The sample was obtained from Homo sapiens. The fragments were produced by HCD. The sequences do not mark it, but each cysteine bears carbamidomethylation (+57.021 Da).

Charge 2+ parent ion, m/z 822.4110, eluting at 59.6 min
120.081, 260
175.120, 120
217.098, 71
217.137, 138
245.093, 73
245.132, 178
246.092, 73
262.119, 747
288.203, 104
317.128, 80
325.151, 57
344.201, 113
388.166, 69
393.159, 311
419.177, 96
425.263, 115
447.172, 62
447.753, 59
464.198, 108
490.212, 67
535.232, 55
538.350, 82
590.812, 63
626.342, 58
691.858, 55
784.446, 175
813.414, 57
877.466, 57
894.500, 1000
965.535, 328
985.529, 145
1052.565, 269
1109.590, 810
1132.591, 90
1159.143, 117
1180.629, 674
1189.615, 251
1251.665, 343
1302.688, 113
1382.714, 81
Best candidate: FNMAAGSAPMQLHLR
Match probability: 99%
Molecular formula: C71H114N22O19S2 | Calculated monoisotopic mass: 1642.8072 Da | Error: +0.1 ppm | Intensity explained: 79% | Bond coverage: 11 of 14 | Source protein: Apolipoprotein M (APOM, O95445) | Protein's organism: Homo sapiens | Observed mass: 1642.807 Da | Order not shown by the fragments: F1-N2, P9-Q11
Peak identities: 894.50 [y7], 1109.59 [y10], 262.12 [b2], 1180.63 [y11], 1251.67 [y12], 965.54 [y8], 393.16 [b3], 1052.57 [y9], 120.08 [immonium F], 175.12 [y1], 425.26 [y3], 464.20 [b4], 288.20 [y2], 538.35 [y4], 1382.71 [y13], 317.13 [int(NMA)], 246.09 [int(NM)], 245.09 [b2-NH3], 388.17 [int(NMAA)], 590.81 [y11^2], 447.17 [b4-NH3], 447.75 [y7^2], 626.34 [y12^2], 877.47 [y7-NH3], 813.41 [precursor-H2O^2], 535.23 [b5], 691.86 [y13^2]